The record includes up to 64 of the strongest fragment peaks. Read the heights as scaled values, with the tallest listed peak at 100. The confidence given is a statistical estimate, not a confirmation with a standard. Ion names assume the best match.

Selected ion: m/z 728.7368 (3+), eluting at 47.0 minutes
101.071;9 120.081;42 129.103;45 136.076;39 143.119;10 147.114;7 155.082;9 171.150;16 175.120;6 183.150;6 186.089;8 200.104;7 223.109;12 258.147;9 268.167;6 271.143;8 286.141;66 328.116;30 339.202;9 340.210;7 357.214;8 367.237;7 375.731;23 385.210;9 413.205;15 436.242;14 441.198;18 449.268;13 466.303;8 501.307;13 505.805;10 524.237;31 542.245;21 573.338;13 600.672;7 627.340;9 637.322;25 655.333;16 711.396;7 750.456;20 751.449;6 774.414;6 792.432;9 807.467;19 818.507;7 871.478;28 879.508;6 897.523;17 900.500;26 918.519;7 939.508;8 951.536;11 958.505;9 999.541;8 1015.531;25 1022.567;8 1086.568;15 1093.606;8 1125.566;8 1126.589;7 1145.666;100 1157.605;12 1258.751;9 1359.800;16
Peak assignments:
ion	m/z
y1 +K	147.114
y7	818.507
y10 +PMV	1145.666
y10^2+	573.338
y11 +I	1258.751
y12 +T	1359.800
y16^2+	900.500
b3 +GDL	286.141
b4 +V	385.210
y1-H2O	129.103
a3	258.147
a4	357.214
int. PDD	328.116
int. PDDI	441.198
int. PDDIT	542.245
int. PDDITI	655.333
Likeliest peptide: GDLVPDDITIPMVLETLKSK - fairly confident, 90%
Modifications: none | Chemical formula: C97H166N22O32S | Monoisotopic mass: 2183.1759 Da | Bond coverage: 7 of 19 | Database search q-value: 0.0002 | Protein match: Adenylate kinase (adk, Q72AR0) | Location: 56-75 | Stretches of unproven order: G1-L3, P5-I8, P11-V13, L14-S19

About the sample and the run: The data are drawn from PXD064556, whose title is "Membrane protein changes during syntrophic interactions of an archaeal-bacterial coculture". Species listed for the study: Nitratidesulfovibrio vulgaris str. Hildenborough and Methanococcus maripaludis S2. Sample conditions: material: whole cells; medium: CCMA medium, anaerobic, 37 °C; time: stationary phase. The sample was digested using trypsin. Mass spectrometer Orbitrap Exploris 480, fragmentation HCD.